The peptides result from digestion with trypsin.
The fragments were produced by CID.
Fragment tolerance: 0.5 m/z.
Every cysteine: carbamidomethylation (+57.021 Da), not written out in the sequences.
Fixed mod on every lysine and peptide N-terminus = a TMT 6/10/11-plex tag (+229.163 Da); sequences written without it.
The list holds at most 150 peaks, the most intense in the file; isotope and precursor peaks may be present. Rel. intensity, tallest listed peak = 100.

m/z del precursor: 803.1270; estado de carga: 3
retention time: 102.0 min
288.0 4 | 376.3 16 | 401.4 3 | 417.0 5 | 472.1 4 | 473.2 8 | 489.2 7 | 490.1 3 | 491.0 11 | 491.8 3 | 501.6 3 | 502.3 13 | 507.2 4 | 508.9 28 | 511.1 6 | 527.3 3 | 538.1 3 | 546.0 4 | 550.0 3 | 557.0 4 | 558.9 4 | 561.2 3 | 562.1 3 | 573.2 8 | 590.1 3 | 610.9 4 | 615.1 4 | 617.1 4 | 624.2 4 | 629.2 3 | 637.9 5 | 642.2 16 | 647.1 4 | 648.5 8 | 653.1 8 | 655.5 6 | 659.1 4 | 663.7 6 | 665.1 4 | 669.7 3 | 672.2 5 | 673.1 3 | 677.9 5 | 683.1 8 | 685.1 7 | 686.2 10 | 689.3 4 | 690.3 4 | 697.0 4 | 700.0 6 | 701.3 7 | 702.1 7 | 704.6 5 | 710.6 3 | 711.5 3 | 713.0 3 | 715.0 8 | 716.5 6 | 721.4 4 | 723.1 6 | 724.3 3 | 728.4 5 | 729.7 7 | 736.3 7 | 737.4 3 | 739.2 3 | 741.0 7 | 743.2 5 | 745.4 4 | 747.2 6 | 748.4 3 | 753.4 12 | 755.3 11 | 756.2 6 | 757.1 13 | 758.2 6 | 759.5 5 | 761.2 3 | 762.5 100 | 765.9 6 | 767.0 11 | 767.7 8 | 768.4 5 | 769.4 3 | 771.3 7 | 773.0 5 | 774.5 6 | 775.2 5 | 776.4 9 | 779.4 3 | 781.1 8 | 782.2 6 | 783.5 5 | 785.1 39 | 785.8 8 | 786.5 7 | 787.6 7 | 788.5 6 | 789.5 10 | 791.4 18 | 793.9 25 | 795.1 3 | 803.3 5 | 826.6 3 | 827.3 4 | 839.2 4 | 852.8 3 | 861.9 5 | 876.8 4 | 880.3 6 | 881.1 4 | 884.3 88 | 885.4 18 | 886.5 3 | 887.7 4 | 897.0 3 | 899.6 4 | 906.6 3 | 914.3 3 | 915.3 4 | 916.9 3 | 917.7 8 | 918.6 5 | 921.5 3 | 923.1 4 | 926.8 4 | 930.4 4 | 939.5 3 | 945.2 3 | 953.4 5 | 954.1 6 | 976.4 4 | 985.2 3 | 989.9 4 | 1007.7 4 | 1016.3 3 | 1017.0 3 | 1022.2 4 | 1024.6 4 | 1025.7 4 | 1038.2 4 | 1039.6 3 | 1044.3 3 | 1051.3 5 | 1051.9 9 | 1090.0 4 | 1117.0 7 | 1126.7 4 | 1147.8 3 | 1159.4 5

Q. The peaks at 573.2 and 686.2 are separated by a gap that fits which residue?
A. Gap: 113.0 | Match: leucine or isoleucine (L/I) | Residue mass: 113.1

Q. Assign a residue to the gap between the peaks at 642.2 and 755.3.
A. The observed gap, 113.1, agrees with the residue mass of leucine or isoleucine (L/I), 113.1.

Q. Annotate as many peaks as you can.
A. y2 = 288.0; y4 = 502.3; y5 = 573.2; y6 = 686.2; y10 = 1159.4; y14++ = 762.5; b4 = 642.2; b5 = 755.3; b6 = 884.3; y14-H2O++ = 753.4; b18-H2O++ or b18-NH3++ = 1051.9; b5 13C = 756.2; b6 13C = 885.4

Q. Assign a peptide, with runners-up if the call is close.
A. ALDLLEPGPLDETQIATILR, high, 99%

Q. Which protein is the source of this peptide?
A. Serine/threonine-protein kinase 24 (STK24, Q9Y6E0), residues 119 to 138.

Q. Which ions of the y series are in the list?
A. y2, y4, y5, y6, y10 and y14.

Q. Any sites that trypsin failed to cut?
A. None.